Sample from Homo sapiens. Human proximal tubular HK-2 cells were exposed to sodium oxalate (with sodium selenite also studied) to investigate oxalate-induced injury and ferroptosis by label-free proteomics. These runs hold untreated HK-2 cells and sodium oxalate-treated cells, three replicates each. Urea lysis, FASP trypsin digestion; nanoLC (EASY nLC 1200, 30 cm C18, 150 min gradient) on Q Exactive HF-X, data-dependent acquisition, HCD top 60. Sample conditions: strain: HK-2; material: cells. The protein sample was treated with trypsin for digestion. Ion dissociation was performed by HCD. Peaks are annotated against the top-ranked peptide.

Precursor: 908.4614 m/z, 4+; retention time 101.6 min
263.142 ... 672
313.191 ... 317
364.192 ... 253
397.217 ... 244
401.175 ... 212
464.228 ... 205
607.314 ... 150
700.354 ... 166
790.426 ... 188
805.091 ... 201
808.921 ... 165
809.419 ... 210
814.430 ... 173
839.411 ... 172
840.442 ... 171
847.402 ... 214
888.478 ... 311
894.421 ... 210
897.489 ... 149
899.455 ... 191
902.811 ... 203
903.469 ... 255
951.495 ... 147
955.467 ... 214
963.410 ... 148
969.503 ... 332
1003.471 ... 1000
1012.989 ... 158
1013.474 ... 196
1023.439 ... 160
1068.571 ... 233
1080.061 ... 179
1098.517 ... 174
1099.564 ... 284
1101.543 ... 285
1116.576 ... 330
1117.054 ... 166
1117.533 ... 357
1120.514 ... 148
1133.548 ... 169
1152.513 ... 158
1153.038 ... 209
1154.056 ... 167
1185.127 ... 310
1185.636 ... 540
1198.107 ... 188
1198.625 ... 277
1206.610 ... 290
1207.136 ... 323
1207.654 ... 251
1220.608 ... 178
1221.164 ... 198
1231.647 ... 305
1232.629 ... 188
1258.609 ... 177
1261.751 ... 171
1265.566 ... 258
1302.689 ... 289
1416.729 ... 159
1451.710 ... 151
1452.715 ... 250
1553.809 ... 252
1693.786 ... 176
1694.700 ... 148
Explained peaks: y10+ at 1133.55; y14+ at 1693.79; y14++ at 847.40; y17++ +PSQ at 1003.47; y20++ +GEI at 1153.04; b10+ at 969.50; b11+ +F at 1116.58; b10-H2O+ at 951.50; b11-NH3+ at 1099.56
Best match: TPITQGTGVNFPIGEIPSQPYYHDMNSGVNLQR
Est. probability: 0.60
Competing matches: other [0.40]
Observed mass: 3629.816 Da